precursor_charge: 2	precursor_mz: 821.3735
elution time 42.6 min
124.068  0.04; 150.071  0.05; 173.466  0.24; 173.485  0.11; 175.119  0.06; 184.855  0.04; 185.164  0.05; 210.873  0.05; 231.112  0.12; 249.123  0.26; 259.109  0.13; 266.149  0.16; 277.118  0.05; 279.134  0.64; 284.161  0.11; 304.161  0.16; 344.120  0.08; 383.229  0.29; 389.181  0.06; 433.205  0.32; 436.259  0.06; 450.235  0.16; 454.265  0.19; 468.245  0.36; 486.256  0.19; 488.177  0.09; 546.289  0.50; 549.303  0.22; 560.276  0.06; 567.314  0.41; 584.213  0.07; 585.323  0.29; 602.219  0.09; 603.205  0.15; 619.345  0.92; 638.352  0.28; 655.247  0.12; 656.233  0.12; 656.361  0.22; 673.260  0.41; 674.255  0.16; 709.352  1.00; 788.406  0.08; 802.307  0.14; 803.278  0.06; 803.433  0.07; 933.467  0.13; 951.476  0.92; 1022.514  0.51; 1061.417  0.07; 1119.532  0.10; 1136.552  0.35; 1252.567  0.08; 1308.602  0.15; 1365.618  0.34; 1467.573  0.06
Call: EFGGDNAELYLEER, probability 0.99
Backbone bonds with an ion: 10 of 13; Protein match: Nuclear export receptor Crm1 (crm1, B6K0G5); Species: Schizosaccharomyces japonicus; Order taken from the database: E1-F2, G4-D5, E8-L9
Peak identities: 175.119 y1 +R; 304.161 y2 +E; 433.205 y3 +E; 546.289 y4 +L; 709.352 y5 +Y; 951.476 y7 +EL; 1022.514 y8 +A; 1136.552 y9 +N; 1308.602 y11 +GD; 1365.618 y12 +G; 277.118 b2 +EF; 933.467 y7-H2O; 1119.532 y9-NH3; 560.276 y9-NH3 2+; 259.109 b2-H2O; 488.177 b5-H2O; 602.219 b6-H2O; 603.205 b6-NH3; 673.260 b7-H2O; 802.307 b8-H2O; 803.278 b8-NH3; 249.123 a2; 344.120 internal GGDN

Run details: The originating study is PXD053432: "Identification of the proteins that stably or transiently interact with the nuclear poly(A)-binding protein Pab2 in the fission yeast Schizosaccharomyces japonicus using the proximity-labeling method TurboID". The sample was obtained from Schizosaccharomyces japonicus. Cells lysed in RIPA buffer; biotinylated proteins captured on streptavidin beads, trypsin-digested, desalted on SOLAµ plates; label-free nanoLC-MS/MS (Easy-nLC 1200, 60-min C18 gradient) on Orbitrap Fusion; MaxQuant search. The sample: material: vegetative cells; genotype: Pab2-TurboID fusion; treatment: bait: Pab2-TurboID proximity labeling; extract: streptavidin enrichment of biotinylated proteins. Peptides were produced with trypsin as the protease. Instrument: Orbitrap Fusion, HCD.